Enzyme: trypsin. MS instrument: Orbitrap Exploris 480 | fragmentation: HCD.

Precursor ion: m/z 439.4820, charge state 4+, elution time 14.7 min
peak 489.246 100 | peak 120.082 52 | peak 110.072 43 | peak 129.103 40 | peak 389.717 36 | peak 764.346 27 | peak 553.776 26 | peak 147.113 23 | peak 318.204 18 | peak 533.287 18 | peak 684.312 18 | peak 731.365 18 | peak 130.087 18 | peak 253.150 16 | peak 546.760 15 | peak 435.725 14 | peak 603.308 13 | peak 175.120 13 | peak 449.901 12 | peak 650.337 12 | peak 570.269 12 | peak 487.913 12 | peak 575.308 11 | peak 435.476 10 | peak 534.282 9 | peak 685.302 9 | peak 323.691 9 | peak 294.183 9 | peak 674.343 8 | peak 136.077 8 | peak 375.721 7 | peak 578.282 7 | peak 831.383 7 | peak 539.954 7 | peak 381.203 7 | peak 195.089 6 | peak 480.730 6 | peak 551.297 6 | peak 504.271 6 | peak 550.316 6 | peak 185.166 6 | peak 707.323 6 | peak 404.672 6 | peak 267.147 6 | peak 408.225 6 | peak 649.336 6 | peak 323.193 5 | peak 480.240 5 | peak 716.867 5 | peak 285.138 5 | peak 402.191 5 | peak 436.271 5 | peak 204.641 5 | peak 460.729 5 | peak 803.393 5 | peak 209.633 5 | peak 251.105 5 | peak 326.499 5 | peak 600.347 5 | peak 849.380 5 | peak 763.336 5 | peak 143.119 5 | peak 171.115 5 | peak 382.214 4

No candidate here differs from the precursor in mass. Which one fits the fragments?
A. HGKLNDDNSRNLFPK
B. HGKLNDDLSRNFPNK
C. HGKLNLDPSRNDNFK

HGKLNLDPSRNDNFK, choice C. b and y ion matches: 7 for A, 7 for B and 17 for C.

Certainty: high
Identified fragments: imm. H = 110.072, imm. F = 120.082, y1-H2O = 129.103, y1-NH3 = 130.087, y1 = 147.113, b2 = 195.089, b4-H2O^2 = 209.633, b5-NH3^2 = 267.147, y2 = 294.183, b6-H2O^2 = 323.193, b6-NH3^2 = 323.691, y8^3 = 326.499, b7-NH3^2 = 381.203, b7^2 = 389.717, y3 = 408.225, b4 = 436.271, b12^3 = 449.901, y8-H2O^2 = 480.240, y8-NH3^2 = 480.730, b13^3 = 487.913, y8^2 = 489.246, b5-NH3 = 533.287, y14^3 = 539.954, y9^2 = 546.760, b5 = 550.316, b10-NH3^2 = 551.297, int(PSRND) = 570.269, y10^2 = 603.308, b12^2 = 674.343, int(PSRNDN) = 684.312, y12^2 = 716.867, b13^2 = 731.365